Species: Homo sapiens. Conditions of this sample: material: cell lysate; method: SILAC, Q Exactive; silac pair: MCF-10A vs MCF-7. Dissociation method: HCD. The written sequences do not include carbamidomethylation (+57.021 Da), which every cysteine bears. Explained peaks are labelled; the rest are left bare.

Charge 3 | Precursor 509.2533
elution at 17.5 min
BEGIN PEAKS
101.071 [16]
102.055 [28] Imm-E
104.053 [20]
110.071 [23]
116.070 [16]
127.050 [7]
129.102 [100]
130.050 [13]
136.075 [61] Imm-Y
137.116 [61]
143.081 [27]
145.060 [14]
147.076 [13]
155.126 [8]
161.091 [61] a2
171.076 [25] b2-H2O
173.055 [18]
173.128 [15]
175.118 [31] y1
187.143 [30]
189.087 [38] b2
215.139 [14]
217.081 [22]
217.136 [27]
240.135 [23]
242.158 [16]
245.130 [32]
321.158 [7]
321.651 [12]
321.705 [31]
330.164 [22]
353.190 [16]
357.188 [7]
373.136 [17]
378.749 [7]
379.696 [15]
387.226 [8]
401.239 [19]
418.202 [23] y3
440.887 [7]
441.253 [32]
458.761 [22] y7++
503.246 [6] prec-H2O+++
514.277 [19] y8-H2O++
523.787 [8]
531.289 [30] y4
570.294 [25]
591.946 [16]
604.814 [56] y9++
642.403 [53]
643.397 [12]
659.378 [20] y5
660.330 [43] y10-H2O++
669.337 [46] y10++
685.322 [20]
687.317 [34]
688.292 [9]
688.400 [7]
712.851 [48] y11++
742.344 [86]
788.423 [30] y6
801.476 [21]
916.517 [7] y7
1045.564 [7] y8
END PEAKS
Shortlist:
* TSEYEKEKLNER (confidence 0.99)
PTMs: none | Intensity explained: 37% | Organism: Homo sapiens | Stretches of unproven order: N10-E11